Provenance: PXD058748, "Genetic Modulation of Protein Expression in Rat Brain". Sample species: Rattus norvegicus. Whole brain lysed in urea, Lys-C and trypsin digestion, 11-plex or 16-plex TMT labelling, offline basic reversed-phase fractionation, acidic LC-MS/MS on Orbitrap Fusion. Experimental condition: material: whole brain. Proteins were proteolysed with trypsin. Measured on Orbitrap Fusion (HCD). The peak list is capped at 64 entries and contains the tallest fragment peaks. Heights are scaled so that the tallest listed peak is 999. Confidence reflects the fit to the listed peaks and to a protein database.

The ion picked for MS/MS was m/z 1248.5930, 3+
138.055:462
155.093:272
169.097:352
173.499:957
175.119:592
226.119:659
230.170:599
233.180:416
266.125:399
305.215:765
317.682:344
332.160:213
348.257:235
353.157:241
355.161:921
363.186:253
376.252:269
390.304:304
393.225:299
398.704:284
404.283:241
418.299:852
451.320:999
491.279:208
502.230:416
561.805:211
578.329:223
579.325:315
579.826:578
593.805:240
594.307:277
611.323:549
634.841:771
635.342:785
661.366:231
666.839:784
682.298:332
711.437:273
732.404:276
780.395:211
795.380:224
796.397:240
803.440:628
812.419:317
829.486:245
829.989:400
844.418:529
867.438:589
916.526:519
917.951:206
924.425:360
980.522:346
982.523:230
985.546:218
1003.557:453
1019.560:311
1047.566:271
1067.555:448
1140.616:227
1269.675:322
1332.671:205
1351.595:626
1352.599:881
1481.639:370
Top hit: [+304.2071]-LC[+57.0215]M[+15.9949]AALSHQPQEFPAYVEPTNDEIC[+57.0215]EAFR
Chance of being right: 0.90
Lower-ranked matches: none in contention
Calculated mass: 3742.7390 Da | Share of listed intensity explained: 47% | Source protein: Vitamin D-binding protein (Gc, P04276) | Species: Rattus norvegicus | Precursor neutral mass: 3742.757 Da
Peak assignments: int. PQE = 355.161 | y11+i = 1352.599 | b1 = 418.299 | b9²⁺ = 666.839 | tag ion = 305.215 | b5-CH4SO = 803.440 | y11 = 1351.595 | y1 = 175.119 | b5 = 867.438 | b6-CH4SO = 916.526 | b7-CH4SO = 1003.557 | b7 = 1067.555 | int. PQEF = 502.230 | y7 = 924.425 | b6 = 980.522 | y5 = 682.298 | a1 = 390.304 | y3 = 393.225 | b8-H2O²⁺+i = 594.307 | b4-CH4SO = 732.404 | int. SHQ = 353.157 | b4 = 796.397 | b8-H2O²⁺ = 593.805 | b3-CH4SO = 661.366 | b8-CH4SO = 1140.616 | y6 = 795.380 | b2 = 578.329 | int. PAY = 332.160 | b9 = 1332.671